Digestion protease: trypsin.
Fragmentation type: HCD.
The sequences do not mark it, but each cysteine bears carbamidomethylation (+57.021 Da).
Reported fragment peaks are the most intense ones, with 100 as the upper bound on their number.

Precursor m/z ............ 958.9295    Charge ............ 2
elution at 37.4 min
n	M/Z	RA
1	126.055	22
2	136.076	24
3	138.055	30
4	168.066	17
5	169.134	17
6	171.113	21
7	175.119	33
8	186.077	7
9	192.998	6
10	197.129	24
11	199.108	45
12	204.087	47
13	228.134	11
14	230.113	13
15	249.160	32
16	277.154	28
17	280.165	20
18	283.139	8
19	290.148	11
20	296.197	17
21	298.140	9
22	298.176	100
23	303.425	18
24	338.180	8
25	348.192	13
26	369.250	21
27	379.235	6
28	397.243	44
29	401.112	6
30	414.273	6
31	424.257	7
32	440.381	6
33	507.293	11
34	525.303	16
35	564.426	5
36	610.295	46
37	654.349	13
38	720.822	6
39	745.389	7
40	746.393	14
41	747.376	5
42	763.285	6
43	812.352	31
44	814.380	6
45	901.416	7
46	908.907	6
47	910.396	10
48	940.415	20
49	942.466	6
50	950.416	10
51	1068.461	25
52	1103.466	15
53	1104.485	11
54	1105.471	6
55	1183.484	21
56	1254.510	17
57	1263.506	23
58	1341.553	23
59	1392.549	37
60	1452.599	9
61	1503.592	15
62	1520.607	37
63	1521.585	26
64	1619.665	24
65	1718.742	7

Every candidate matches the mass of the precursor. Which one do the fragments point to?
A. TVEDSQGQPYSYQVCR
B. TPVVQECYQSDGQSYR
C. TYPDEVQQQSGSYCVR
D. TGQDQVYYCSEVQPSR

TPVVQECYQSDGQSYR, listed as B. Matched b and y ions by option: 2 for A, 17 for B, 2 for C and 1 for D.

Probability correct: 0.99
Peak labels:
y1 175.119
y2 338.180
y5 610.295
y7 812.352
y8 940.415
y9 1103.466
y10 1263.506
y11 1392.549
y12 1520.607
y13 1619.665
y14 1718.742
b2 199.108
b3 298.176
b4 397.243
b5 525.303
b6 654.349
b7 814.380
y12-NH3 1503.592
b3-H2O 280.165
b4-H2O 379.235
b5-H2O 507.293
a2 171.113
a4 369.250
p-NH3 2+ 950.416
int(PV-CO) 169.134
int(PV) 197.129
int(VQ) 228.134
int(PVV) 296.197
int(PVVQ) 424.257
imm Y 136.076